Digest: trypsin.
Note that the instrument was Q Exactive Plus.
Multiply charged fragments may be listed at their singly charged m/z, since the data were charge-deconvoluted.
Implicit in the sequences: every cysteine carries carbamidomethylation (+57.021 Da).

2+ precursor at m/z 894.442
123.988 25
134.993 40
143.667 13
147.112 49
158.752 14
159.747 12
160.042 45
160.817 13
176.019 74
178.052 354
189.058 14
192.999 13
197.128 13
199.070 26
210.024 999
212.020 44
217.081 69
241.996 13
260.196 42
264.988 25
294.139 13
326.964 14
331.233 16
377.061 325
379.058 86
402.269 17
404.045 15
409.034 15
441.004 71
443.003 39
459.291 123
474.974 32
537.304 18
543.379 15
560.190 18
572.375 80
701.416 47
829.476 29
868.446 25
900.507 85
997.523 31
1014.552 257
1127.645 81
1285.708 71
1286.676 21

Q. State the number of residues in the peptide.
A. Peptide length = 18 residues.

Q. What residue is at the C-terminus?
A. Lysine, symbol K.

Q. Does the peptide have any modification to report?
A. None to report.

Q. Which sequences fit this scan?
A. DTDGNGTINAQELGAALK, probability 99%

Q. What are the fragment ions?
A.
y1 147.112
b2-H2O 199.070
b2 217.081
y2 260.196
y3 331.233
y4 402.269
y5 459.291
b6 560.190
y6 572.375
y7 701.416
y8 829.476
y9 900.507
y10-NH3 997.523
y10 1014.552
y11 1127.645
y13 1285.708